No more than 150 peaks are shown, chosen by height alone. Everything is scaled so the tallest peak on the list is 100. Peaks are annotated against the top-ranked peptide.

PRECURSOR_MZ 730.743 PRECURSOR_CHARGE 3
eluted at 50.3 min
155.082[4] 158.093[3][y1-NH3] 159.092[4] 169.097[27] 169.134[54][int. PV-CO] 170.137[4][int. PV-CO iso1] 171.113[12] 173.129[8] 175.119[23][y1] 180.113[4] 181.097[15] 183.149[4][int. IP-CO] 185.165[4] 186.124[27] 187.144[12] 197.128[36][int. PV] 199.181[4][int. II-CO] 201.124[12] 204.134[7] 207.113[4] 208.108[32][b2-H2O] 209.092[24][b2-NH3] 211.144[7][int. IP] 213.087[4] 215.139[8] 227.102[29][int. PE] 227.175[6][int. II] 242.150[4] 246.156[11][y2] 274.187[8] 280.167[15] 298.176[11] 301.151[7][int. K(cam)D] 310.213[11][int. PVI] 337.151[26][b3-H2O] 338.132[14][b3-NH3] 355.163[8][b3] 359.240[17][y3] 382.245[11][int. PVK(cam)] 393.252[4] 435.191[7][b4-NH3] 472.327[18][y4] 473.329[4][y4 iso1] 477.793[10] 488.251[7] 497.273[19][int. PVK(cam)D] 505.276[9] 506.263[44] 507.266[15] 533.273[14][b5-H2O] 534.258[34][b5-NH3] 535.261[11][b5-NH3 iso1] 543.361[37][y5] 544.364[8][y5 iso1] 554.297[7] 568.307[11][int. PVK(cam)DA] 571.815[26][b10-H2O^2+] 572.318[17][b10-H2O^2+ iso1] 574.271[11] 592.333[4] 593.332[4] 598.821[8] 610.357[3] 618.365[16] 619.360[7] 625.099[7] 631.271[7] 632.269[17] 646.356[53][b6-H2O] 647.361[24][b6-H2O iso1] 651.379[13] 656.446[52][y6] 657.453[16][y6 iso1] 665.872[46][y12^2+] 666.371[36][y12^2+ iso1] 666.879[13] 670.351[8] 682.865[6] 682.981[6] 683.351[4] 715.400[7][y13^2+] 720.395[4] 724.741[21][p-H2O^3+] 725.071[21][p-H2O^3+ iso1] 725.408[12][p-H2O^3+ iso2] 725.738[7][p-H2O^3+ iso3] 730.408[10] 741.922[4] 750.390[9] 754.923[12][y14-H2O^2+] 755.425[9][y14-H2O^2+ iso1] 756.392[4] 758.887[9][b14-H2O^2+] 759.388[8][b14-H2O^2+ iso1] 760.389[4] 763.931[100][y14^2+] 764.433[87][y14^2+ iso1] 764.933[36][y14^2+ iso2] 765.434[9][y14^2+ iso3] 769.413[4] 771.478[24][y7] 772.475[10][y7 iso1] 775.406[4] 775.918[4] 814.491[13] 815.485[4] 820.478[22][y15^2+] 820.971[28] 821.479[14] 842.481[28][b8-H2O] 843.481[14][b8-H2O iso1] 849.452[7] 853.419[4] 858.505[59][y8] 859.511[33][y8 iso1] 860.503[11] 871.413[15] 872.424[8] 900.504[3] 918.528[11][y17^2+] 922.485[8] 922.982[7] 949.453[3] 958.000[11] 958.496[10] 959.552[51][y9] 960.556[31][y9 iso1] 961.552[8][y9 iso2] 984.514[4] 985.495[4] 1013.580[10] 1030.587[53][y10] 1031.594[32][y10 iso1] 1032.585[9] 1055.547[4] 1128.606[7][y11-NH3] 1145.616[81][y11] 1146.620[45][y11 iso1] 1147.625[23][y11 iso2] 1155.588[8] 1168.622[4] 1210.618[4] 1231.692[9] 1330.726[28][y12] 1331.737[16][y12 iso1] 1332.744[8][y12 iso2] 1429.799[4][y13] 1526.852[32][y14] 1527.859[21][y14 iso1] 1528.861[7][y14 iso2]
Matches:
#1 QPEPVIPVK(cam)DATSDLAIIAR (probable)
Modified residues: carbamidomethylation on K9 | Formula: C97H164N26O31 | Backbone bonds with an ion: 16 of 19 | Taxon: Homo sapiens | Precursor neutral mass: 2189.207 Da | Order not shown by the fragments: Q1-E3, P4-V5

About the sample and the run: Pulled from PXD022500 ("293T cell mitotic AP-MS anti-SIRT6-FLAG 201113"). The sample was prepared from Homo sapiens. The sample: strain: HEK293T; material: cells; treatment: paclitaxel (mitotic arrest); time: mitosis; medium: DMEM with 10% fetal bovine serum; extract: anti-FLAG immunoprecipitation, in-gel digest. Peptides were generated by digestion with trypsin. The fragmentation method was HCD, and the measurements were made on Q Exactive HF.